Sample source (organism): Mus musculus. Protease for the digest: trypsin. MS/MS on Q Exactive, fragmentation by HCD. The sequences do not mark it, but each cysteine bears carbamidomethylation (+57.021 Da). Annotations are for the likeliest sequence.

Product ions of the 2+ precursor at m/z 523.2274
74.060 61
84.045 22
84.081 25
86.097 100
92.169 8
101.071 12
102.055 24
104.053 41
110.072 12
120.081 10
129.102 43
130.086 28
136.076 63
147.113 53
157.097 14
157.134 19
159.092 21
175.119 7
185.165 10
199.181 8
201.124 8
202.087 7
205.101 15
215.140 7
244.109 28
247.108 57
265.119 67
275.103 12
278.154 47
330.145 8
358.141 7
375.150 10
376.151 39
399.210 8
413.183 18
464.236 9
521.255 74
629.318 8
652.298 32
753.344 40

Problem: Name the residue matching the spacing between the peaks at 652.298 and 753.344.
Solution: The distance between the peaks is 101.046, which fits the residue mass of threonine (T), 101.048.

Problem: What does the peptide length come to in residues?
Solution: Number of residues: 8.

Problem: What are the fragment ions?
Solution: 147.113 -> y1 | 278.154 -> y2 | 464.236 -> y3 | 521.255 -> y4 | 652.298 -> y5 | 753.344 -> y6 | 129.102 -> y1-H2O | 130.086 -> y1-NH3 | 275.103 -> b2-H2O | 376.151 -> b3-H2O | 102.055 -> a1 | 265.119 -> a2 | 244.109 -> internal-GW | 375.150 -> internal-MGW | 74.060 -> imm(T) | 84.045 -> imm(E-H2O) | 84.081 -> imm(K-NH3) | 104.053 -> imm(M) | 136.076 -> imm(Y) | 159.092 -> imm(W)

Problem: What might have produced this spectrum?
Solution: EYTMGWMK (secure)

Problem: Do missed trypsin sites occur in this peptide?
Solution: No site was missed.

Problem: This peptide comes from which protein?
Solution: NAD-dependent protein deacetylase sirtuin-2 (Sirt2, Q8VDQ8), residues 203 to 210.